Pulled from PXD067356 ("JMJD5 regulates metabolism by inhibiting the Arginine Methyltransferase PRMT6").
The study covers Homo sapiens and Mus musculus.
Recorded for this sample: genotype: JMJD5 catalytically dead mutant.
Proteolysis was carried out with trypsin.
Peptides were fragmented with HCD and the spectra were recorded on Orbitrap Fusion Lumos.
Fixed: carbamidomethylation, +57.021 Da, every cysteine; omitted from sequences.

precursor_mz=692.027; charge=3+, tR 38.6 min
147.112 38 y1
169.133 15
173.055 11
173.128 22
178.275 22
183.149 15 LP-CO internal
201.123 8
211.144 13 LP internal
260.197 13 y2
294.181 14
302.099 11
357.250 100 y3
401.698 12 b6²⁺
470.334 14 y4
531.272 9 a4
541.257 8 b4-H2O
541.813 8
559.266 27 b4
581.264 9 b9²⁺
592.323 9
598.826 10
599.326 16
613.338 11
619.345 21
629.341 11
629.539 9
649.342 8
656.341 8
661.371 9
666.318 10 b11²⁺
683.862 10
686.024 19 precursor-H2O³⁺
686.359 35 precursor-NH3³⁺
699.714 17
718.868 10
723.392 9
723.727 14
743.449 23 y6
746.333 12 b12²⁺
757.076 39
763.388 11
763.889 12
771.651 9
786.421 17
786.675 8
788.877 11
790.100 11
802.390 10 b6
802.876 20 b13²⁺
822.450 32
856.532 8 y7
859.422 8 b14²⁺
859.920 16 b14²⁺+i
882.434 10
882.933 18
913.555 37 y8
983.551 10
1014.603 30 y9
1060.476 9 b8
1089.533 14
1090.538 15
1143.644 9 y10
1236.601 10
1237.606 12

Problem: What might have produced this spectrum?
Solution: ERCIKDEETGLCLLPLK 0.99

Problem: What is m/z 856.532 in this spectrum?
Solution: The peak at m/z 856.532 comes from y7, that is, the last 7 residues (LCLLPLK), charge 1+.